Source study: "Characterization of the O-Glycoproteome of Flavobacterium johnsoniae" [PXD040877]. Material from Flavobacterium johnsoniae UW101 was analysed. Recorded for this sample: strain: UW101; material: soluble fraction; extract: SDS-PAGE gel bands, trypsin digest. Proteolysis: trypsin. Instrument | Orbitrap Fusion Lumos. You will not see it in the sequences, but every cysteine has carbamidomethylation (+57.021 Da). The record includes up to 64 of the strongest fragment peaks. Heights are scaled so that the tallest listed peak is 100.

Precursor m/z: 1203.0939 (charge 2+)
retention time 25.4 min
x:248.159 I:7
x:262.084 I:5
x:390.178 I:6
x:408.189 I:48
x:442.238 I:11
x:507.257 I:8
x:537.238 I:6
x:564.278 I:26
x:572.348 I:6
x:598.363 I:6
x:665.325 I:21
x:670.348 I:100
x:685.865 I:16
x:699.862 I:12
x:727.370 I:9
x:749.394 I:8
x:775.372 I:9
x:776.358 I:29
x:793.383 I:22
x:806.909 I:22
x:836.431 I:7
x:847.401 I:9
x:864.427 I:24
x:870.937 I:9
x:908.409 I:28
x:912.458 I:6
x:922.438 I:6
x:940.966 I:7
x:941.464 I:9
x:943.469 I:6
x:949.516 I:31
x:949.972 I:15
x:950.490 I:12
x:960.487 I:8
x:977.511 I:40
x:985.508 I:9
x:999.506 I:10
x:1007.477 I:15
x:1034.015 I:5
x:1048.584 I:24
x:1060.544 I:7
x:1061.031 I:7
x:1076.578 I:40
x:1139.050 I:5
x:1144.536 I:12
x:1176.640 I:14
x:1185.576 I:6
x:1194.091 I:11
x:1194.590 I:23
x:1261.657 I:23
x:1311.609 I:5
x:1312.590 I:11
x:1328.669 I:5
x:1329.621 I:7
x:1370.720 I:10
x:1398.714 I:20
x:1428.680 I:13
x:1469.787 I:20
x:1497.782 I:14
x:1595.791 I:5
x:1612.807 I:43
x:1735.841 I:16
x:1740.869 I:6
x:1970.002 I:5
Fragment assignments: 248.159 is y2, 408.189 is y3, 507.257 is y4, 564.278 is y5, 665.325 is y6, 793.383 is y7, 908.409 is y8, 1007.477 is y9, 1144.536 is y10, 1329.621 is y12, 1428.680 is y13, 1735.841 is y16, 442.238 is b4, 670.348 is b6, 727.370 is b7, 864.427 is b8, 977.511 is b9, 1076.578 is b10, 1261.657 is b12, 1398.714 is b13, 699.862 is b13++, 1497.782 is b14, 749.394 is b14++, 1612.807 is b15, 806.909 is b15++, 1740.869 is b16, 870.937 is b16++, 949.972 is b18++, 999.506 is b19++, 390.178 is y3-H2O, 775.372 is y7-H2O, 776.358 is y7-NH3, 1311.609 is y12-H2O, 1312.590 is y12-NH3, 847.401 is b8-NH3, 960.487 is b9-NH3, 1595.791 is b15-NH3, 912.458 is b17-H2O++, 940.966 is b18-H2O++, 941.464 is b18-NH3++, 836.431 is a8, 949.516 is a9, 1048.584 is a10, 1370.720 is a13, 1469.787 is a14, 1194.091 is parent-H2O++, 1194.590 is parent-NH3++, 262.084 is int CT
Top hit: LGDRLDGHIVQGHVDQTGVCTK
Reliability: 0.99
Molecular formula: C100H165N33O34S | Calculated monoisotopic mass: 2404.1917 Da | Share of listed intensity explained: 88% | Cleavages seen: 15 of 21 | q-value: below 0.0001 | From protein: Riboflavin synthase (Fjoh_0650, A5FM93) | Protein positions: 88-109 | Order not shown by the fragments: L1-R4, L5-D6, Q11-G12, T21-K22